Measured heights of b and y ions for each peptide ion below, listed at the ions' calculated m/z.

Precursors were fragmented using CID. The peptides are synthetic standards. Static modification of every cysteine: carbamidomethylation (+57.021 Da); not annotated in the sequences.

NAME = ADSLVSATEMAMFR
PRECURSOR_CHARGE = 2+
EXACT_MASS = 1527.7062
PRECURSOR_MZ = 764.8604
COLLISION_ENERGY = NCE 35
mass/charge, Abundance [%], ion
274.103, 3, b3
322.187, 16, y2
387.187, 9, b4
443.202, 2, y7++
453.228, 35, y3
486.256, 24, b5
524.265, 23, y4
571.770, 3, y10++
573.288, 10, b6
628.312, 9, y11++
644.325, 19, b7
655.305, 24, y5
671.828, 21, y12++
729.342, 7, y13++
745.373, 10, b8
784.348, 39, y6
874.415, 7, b9
885.396, 45, y7
956.433, 28, y8
1005.456, 10, b10
1043.465, 100, y9
1076.493, 19, b11
1142.533, 25, y10
1207.533, 10, b12
1354.602, 7, b13

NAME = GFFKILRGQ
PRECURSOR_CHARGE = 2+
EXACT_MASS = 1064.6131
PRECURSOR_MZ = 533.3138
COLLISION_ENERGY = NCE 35
mass/charge, Abundance [%], ion
204.098, 2, y2
205.097, 4, b2
352.166, 10, b3
357.735, 17, y6++
360.199, 18, y3
431.269, 40, y7++
431.769, 35, b7++
460.279, 4, b8++
473.283, 74, y4
480.261, 11, b4
504.803, 12, y8++
586.367, 100, y5
593.345, 25, b5
706.429, 11, b6
714.462, 35, y6
861.531, 9, y7
862.530, 9, b7
919.551, 4, b8

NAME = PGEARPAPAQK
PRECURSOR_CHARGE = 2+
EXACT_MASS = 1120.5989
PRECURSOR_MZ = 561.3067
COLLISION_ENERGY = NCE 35
mass/charge, Abundance [%], ion
257.653, 15, y5++
275.171, 9, y2
284.124, 23, b3
346.208, 3, y3
355.161, 9, b4
388.706, 9, b8++
419.748, 37, y8++
424.225, 22, b9++
443.261, 48, y4
484.270, 34, y9++
488.254, 57, b10++
511.262, 46, b5
512.780, 32, y10++
514.298, 5, y5
608.315, 3, b6
611.351, 31, y6
679.352, 97, b7
767.452, 11, y7
776.405, 11, b8
838.489, 25, y8
847.442, 77, b9
975.501, 100, b10
1024.553, 8, y10

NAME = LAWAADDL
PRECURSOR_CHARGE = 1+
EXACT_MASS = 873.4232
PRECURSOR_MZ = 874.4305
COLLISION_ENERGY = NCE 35
mass/charge, Abundance [%], ion
371.208, 13, b3
433.193, 2, y4
442.245, 34, b4
504.230, 17, y5
513.282, 37, b5
628.309, 40, b6
690.309, 64, y6
743.336, 100, b7
761.346, 5, y7

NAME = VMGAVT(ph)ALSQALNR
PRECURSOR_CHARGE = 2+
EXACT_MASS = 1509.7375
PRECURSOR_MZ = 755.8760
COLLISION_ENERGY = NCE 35
mass/charge, Abundance [%], ion
231.116, 2, b2
288.138, 4, b3
289.162, 17, y2
359.175, 7, b4
402.246, 18, y3
458.243, 9, b5
473.283, 47, y4
527.258, 3, y9++
576.792, 2, y10++
601.342, 23, y5
612.311, 32, y11++
639.257, 5, b6
640.822, 11, y12++
688.374, 100, y6
710.294, 18, b7
801.458, 45, y7
823.378, 17, b8
872.495, 11, y8
910.410, 5, b9
1038.469, 10, b10
1053.509, 23, y9
1109.506, 9, b11
1152.577, 10, y10
1222.590, 13, b12
1223.614, 9, y11
1280.636, 5, y12
1336.633, 5, b13